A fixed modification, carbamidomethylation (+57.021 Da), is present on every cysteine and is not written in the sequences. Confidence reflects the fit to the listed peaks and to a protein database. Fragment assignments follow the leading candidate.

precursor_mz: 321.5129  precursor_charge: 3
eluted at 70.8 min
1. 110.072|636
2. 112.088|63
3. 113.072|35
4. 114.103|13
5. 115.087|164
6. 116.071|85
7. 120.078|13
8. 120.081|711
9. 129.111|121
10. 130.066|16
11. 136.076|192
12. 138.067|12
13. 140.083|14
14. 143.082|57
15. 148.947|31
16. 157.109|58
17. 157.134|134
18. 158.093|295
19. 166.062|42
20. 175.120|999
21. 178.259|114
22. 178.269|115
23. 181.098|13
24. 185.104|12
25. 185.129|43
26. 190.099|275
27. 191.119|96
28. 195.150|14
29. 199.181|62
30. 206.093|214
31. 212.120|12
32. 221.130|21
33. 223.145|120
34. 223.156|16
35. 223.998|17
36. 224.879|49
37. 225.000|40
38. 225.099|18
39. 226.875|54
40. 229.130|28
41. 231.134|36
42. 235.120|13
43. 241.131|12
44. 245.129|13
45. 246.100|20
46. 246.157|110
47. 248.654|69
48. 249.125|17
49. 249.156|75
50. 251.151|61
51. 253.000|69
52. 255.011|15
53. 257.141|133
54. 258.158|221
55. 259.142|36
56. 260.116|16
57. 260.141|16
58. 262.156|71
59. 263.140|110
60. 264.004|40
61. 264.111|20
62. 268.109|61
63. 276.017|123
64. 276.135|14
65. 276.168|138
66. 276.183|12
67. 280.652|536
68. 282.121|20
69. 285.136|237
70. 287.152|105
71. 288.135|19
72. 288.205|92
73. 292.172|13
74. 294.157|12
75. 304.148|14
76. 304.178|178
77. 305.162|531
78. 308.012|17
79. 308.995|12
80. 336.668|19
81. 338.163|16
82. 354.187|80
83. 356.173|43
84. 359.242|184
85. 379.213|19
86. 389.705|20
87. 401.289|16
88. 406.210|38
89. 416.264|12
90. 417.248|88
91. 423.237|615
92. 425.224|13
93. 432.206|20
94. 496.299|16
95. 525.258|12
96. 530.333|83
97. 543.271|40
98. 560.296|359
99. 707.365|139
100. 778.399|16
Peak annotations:
ion	m/z
y(1)+	175.120
imm F	120.081
imm H	110.072
y(3)+	423.237
y(4)++	280.652
y(4)+	560.296
y(1)-NH3+	158.093
internal FH	285.136
y(2)-H2O+	258.158
internal AA-CO	115.087
y(5)+	707.365
y(2)+	276.168
a(2)+	157.134
internal FH-CO	257.141
y(5)++	354.187
imm R-NH3	112.088
y(1)-H2O+	157.109
internal AA	143.082
internal AFH	356.173
b(2)+	185.129
y(4)-NH3+	543.271
y(3)-NH3+	406.210
y(2)-NH3+	259.142
internal FT-CO	221.130
internal FHF	432.206
y(6)++	389.705
internal FT	249.125
y(6)+	778.399
y(6)+++	260.141
y(7)++	425.224
y(3)++	212.120
Ranking: {"LAAFHFTR": "99%"}
Precursor error: +3.6 ppm
Explained intensity: 58%
Bonds covered: 7 of 7
Protein match: Hypothetical conserved protein (RHE_CH04046, Q2K2Z6)
Protein's organism: Rhizobium etli
Observed mass: 961.517 Da
Residues the ladder does not order: none

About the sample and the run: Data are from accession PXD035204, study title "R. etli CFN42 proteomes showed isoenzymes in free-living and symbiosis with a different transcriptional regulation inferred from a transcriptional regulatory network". Species: Rhizobium etli CFN 42. Sample details: strain: CFN42; material: bacteroids from root nodules; setting: symbiosis with Phaseolus vulgaris; time: 18 days post-inoculation. Protein digestion was performed with trypsin. Acquisition: HCD on LTQ.